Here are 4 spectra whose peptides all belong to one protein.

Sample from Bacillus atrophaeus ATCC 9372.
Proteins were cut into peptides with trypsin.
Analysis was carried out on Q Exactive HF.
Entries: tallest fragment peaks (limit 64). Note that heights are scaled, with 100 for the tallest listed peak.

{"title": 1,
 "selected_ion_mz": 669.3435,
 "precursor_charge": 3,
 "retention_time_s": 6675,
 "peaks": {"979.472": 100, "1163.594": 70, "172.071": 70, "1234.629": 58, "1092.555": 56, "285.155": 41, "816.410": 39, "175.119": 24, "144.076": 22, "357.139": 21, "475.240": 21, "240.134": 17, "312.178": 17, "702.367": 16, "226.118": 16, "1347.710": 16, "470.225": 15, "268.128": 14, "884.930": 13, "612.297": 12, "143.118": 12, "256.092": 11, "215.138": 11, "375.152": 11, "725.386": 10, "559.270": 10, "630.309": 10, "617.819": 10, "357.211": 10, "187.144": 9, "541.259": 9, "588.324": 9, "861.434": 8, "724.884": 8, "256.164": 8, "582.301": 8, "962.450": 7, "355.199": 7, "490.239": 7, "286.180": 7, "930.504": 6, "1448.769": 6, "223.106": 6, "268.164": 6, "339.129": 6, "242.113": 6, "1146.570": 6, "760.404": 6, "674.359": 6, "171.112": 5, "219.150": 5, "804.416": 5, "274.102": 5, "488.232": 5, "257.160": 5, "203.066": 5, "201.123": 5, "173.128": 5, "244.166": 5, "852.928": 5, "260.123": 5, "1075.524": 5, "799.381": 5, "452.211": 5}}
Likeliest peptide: NGIDSATLAAIYNNLYHR
How sure: almost certain, 99%
Alternatives: none close
Peaks accounted for: 175.119 (y1), 312.178 (y2), 475.240 (y3), 588.324 (y4), 702.367 (y5), 816.410 (y6), 979.472 (y7), 490.239 (y7++), 1092.555 (y8), 1163.594 (y9), 582.301 (y9++), 1234.629 (y10), 617.819 (y10++), 1347.710 (y11), 674.359 (y11++), 1448.769 (y12), 724.884 (y12++), 760.404 (y13++), 861.434 (y15++), 172.071 (b2), 285.155 (b3), 799.381 (y6-NH3), 962.450 (y7-NH3), 1075.524 (y8-NH3), 1146.570 (y9-NH3), 268.128 (b3-NH3), 144.076 (a2), 257.160 (a3), 143.118 (GI-CO internal), 171.112 (GI internal), 187.144 (TL-CO internal), 203.066 (DS internal), 215.138 (TL internal), 242.113 (SAT-H2O internal), 256.092 (DSA-H2O internal), 256.164 (LAA internal), 260.123 (SAT internal), 274.102 (DSA internal), 357.211 (ATLA internal), 375.152 (DSAT internal), 725.386 (y12++ 13C)

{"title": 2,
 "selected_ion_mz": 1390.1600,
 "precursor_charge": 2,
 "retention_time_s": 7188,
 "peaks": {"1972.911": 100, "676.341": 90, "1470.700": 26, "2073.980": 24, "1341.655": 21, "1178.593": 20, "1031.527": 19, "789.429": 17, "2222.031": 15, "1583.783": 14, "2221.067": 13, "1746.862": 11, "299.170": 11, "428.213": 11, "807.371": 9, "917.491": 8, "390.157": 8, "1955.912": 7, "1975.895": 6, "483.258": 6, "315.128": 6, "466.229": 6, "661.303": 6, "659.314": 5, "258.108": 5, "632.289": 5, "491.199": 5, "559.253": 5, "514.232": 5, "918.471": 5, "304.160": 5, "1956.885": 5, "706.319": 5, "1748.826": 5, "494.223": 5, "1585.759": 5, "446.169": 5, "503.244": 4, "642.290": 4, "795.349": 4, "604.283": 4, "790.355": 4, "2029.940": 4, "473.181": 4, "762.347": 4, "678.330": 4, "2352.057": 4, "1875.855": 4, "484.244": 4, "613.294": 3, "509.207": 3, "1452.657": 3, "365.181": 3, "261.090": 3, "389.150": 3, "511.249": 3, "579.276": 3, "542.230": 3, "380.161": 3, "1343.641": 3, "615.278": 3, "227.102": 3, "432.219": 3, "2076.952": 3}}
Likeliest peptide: LGQEMFTPEYIEYFNQLPFQER
How sure: almost certain, 99%
Alternatives: none close
Peaks accounted for: 304.160 (y2), 432.219 (y3), 676.341 (y5), 789.429 (y6), 917.491 (y7), 1031.527 (y8), 1178.593 (y9), 1341.655 (y10), 1470.700 (y11), 1583.783 (y12), 1746.862 (y13), 2073.980 (y16), 2221.067 (y17), 299.170 (b3), 428.213 (b4), 559.253 (b5), 706.319 (b6), 807.371 (b7), 659.314 (y5-NH3), 1955.912 (y15-NH3), 542.230 (b5-NH3), 678.330 (a6), 227.102 (PE internal), 258.108 (QE internal), 261.090 (EM internal), 315.128 (GQE internal), 380.161 (MFT internal), 389.150 (QEM internal), 446.169 (GQEM internal), 509.207 (EMFT internal), 632.289 (PEYIE internal), 795.349 (PEYIEY internal)

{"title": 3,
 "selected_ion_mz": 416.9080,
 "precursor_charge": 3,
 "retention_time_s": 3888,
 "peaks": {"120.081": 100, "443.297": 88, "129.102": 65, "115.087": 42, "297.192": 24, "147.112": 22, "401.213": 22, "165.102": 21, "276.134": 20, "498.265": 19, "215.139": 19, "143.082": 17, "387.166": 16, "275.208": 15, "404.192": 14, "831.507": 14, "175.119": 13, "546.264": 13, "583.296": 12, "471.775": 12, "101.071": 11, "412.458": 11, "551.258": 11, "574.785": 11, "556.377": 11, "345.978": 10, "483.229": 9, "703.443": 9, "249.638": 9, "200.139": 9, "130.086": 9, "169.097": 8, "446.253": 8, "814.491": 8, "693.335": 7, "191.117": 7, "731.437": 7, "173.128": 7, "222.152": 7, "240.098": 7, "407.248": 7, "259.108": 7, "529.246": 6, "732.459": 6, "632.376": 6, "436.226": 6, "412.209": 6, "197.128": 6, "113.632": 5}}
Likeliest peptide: AAFQQFLPAKK
How sure: almost certain, 99%
Alternatives: none close
Peaks accounted for: 147.112 (y1), 275.208 (y2), 443.297 (y4), 222.152 (y4++), 556.377 (y5), 703.443 (y6), 831.507 (y7), 143.082 (b2), 546.264 (b5), 693.335 (b6), 129.102 (y1-H2O), 130.086 (y1-NH3), 814.491 (y7-NH3), 471.775 (y8-NH3++), 529.246 (b5-NH3), 115.087 (a2), 169.097 (PA internal), 200.139 (AK internal), 276.134 (FQ internal), 297.192 (PAK internal), 404.192 (FQQ internal), 551.258 (FQQF internal), 101.071 (Imm-Q), 120.081 (Imm-F)

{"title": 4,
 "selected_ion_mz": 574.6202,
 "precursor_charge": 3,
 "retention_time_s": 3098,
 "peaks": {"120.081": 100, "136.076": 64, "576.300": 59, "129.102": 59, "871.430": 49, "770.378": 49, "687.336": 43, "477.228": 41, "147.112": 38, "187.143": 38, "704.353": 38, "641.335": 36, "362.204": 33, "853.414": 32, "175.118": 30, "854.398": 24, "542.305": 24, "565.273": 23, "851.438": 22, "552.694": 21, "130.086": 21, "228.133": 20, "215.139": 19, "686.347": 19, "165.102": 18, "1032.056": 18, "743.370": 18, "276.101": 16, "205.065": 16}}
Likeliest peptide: QRQLDETFQVDSQK
How sure: almost certain, 99%
Alternatives: none close
Peaks accounted for: 147.112 (y1), 362.204 (y3), 477.228 (y4), 576.300 (y5), 704.353 (y6), 851.438 (y7), 641.335 (b5), 770.378 (b6), 871.430 (b7), 129.102 (y1-H2O), 130.086 (y1-NH3), 686.347 (y6-H2O), 687.336 (y6-NH3), 853.414 (b7-H2O), 854.398 (b7-NH3), 565.273 (b9-NH3++), 228.133 (QV internal), 120.081 (Imm-F)

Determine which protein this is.
L-lysine N6-monooxygenase MbtG (BATR1942_02540, A0ABM5LUN7).

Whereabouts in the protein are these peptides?
LGQEMFTPEYIEYFNQLPFQER (231-252), NGIDSATLAAIYNNLYHR (264-281), QRQLDETFQVDSQK (314-327), AAFQQFLPAKK (418-428).

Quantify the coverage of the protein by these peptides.
65 of 429 residues, which is 15%.